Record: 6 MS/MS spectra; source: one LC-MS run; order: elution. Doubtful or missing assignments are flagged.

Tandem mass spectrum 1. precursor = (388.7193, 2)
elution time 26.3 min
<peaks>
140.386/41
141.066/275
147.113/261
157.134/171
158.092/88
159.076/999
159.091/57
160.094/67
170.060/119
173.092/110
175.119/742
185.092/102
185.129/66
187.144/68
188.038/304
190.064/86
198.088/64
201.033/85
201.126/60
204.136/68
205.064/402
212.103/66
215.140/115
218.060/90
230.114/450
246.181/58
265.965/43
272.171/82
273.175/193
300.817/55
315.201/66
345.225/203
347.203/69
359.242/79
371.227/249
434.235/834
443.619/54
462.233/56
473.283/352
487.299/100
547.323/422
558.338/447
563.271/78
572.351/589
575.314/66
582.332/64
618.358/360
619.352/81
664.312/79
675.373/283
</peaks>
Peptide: TGAISTAR (prob. 0.90)
Marked peaks: y1 +R (175.12), y3 +TA (347.20), y4 +S (434.24), y5 +I (547.32), y6 +A (618.36), y7 +G (675.37), b2 +TG (159.08), b3 +A (230.11), y1-NH3 (158.09), b2-H2O (141.07), b3-H2O (212.10), int AI-CO (157.13), int TA (173.09), int AI (185.13)

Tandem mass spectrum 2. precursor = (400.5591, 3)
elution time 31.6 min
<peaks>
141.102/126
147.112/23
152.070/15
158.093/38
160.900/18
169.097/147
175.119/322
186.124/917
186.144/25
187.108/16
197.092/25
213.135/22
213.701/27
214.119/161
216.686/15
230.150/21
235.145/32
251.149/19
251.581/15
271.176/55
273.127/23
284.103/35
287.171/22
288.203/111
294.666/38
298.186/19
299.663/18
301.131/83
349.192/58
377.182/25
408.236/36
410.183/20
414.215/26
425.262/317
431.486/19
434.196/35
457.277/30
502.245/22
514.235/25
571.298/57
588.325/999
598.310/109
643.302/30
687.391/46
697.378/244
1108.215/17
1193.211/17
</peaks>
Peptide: no confident match

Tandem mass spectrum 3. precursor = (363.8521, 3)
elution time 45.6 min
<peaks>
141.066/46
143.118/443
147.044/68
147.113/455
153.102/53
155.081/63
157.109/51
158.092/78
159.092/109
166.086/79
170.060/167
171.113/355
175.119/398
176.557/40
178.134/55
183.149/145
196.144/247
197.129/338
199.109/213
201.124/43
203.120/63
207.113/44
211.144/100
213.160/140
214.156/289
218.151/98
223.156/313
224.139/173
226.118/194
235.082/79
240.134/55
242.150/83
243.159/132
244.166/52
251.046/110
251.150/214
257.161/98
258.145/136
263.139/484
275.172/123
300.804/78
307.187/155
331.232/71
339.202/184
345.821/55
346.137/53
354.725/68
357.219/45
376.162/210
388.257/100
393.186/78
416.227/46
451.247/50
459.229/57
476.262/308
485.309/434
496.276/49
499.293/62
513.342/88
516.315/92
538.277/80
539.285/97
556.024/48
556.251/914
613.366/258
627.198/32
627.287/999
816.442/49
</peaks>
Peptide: not identified

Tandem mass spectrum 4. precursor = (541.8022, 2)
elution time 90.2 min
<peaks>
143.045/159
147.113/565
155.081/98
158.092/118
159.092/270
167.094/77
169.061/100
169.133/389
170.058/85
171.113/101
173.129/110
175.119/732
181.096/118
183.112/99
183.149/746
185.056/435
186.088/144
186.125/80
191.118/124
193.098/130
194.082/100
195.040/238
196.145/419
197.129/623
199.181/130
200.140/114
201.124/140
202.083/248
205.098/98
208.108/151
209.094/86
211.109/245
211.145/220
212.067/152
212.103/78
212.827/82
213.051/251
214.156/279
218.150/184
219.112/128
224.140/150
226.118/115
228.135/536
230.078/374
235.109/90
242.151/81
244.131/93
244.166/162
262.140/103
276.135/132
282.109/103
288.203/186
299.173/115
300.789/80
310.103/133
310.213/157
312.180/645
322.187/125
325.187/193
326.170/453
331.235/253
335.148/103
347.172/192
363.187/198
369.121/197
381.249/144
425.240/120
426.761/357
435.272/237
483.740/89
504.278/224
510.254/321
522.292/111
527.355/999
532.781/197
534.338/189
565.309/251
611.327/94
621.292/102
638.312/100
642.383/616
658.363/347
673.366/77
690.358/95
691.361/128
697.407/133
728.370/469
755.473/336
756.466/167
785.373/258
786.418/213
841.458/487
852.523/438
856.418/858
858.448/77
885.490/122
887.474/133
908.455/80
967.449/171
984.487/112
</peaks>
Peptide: DNPLDPVLAK at M+1 (prob. 0.90)
Marked peaks: y1 +K (147.11), y2 +A (218.15), y3 +L (331.24), y5 +PV (527.36), y6 +D (642.38), y7 +L (755.47), y8 +P (852.52), y8 2+ (426.76), b2 +DN (230.08), y2-H2O (200.14), y2-NH3 (201.12), b2-H2O (212.07), b2-NH3 (213.05), b3-NH3 (310.10), a2 (202.08), precursor-NH3 2+ (532.78), int PVL (310.21), int NPL (325.19), int PLD (326.17), int PVLA (381.25), int LDPV (425.24), int PLDPV (522.29)

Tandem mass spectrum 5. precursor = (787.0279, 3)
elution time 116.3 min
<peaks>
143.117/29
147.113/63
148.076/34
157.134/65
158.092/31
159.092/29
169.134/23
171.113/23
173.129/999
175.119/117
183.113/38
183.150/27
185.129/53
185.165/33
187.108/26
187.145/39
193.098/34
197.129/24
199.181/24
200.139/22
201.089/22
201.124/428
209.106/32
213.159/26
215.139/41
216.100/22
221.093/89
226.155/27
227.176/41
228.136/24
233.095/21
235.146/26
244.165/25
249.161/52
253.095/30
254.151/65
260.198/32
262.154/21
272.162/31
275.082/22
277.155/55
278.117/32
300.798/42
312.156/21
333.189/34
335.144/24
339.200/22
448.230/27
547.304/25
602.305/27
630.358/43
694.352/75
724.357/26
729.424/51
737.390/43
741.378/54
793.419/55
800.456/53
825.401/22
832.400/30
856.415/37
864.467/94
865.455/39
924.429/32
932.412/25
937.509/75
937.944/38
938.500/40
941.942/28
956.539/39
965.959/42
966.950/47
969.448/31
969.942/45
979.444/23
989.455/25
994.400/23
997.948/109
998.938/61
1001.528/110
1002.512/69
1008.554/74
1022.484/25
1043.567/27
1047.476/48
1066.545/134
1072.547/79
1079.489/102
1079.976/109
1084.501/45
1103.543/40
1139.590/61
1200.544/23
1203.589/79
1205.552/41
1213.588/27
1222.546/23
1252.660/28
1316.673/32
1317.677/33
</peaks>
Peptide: TVYGGGC(+57.02)SEMLMAHAVTM(+15.99)LASR at M+1 (prob. 0.90)
Marked peaks: y1 +R (175.12), y2 +S (262.15), y3 +A (333.19), y6 +TM(+15.99)L (694.35), y7 +V (793.42), y8 +A (864.47), y9 +H (1001.53), y10 +A (1072.55), y11 +M (1203.59), y11 2+ (602.31), y12 +L (1316.67), y13 2+ +M (724.36), y15 2+ +SE (832.40), y18 2+ +GGC(+57.02) (969.45), y19 2+ +G (997.95), y20 2+ +Y (1079.49), b2 +TV (201.12), y1-NH3 (158.09), y6-CH4SO (630.36), y7-CH4SO (729.42), y10-CH4SO (1008.55), y17-NH3 2+ (932.41), y19-NH3 2+ (989.46), y20-CH4SO 2+ (1047.48), b2-H2O (183.11), a2 (173.13), int AV-CO (143.12), int LA-CO (157.13), int AV (171.11), int LA (185.13), int YG-CO (193.10), int AH (209.11), int YG (221.09), int AVT-H2O (254.15), int AVT (272.16), int GGC(+57.02) (275.08), y18 2+ 13C (969.94), y12 13C (1317.68)

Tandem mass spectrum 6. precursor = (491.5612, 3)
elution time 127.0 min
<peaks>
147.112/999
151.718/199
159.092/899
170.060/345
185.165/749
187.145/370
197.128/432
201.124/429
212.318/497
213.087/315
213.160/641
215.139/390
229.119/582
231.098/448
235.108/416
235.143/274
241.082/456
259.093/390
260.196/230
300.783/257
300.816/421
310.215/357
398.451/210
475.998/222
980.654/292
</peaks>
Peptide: unidentified

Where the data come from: Organism of origin: Rattus norvegicus. Sample details: strain: Sprague-Dawley; material: liver; treatment: disulfiram; dose: 100 mg/kg body weight; medium: standard diet; time: 12 weeks. The digesting enzyme was trypsin. These are HCD spectra acquired on Q Exactive.